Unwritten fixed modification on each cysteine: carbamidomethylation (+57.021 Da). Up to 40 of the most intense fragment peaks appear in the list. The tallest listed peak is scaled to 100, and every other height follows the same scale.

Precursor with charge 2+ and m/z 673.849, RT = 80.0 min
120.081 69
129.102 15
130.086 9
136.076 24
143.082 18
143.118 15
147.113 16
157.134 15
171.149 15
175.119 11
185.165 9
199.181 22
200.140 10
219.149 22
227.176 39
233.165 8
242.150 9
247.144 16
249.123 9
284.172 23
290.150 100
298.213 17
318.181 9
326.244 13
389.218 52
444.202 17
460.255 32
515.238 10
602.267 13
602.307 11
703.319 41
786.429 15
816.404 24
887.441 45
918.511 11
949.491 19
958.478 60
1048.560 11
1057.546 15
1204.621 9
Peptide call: (carb)-VFVAAITSACHK
Match probability: 99%
Molecular formula: C59H95N17O17S
Matched intensity: 69%
Protein: Protein S100-P (S100P, P25815)
Taxon: Homo sapiens
Order not shown by the fragments: none
Peak assignments: b2 = 290.150, imm(F) = 120.081, y9 = 958.478, b3 = 389.218, y8 = 887.441, y6 = 703.319, b4 = 460.255, y7 = 816.404, y2 = 284.172, internal FV-CO = 219.149, b1 = 143.082, y3 = 444.202, internal FV = 247.144, y1 = 147.113, y10 = 1057.546, y1-H2O = 129.102, y5 = 602.267, y4 = 515.238, internal VAA = 242.150, y11 = 1204.621, internal FVA = 318.181, y1-NH3 = 130.086

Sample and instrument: Sample species: Homo sapiens. Sample conditions: clinical group: histologically normal; time: fetal; material: placenta; extract: basic reversed-phase peptide fractionation; method: basic reversed-phase fractionation, LTQ Orbitrap Elite; fraction: 01. These are HCD spectra.